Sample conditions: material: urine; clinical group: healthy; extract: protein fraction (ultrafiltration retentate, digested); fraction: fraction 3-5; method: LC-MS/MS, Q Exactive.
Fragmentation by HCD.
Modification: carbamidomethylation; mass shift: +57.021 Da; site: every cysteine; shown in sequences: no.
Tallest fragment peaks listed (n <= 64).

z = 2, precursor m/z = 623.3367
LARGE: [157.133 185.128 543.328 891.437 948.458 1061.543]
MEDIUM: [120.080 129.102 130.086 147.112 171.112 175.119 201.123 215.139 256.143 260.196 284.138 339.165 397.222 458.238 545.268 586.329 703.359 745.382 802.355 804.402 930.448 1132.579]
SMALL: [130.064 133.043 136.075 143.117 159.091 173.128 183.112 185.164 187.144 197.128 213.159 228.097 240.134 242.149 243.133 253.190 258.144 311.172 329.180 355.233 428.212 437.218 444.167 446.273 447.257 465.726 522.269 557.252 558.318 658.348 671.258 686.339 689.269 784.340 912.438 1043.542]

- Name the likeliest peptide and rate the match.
  LAIGSTCPWLK
Conf.: secure, 99%

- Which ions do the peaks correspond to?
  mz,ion
129.102,y1-H2O
130.086,y1-NH3
133.043,immonium C(cam)
143.117,int IG-CO
147.112,y1
157.133,a2
159.091,immonium W
171.112,int IG
185.128,b2
240.134,int IGS-H2O
242.149,int AIG
256.143,int PW-CO
258.144,int IGS
260.196,y2
284.138,int PW
329.180,int AIGS
355.233,b4
397.222,int PWL
437.218,y7-H2O 2+
444.167,int CPW
446.273,y3
465.726,y8-H2O 2+
522.269,y9-H2O 2+
543.328,y4
557.252,int CPWL
703.359,y5
804.402,y6
891.437,y7
930.448,y8-H2O
948.458,y8
1061.543,y9
1132.579,y10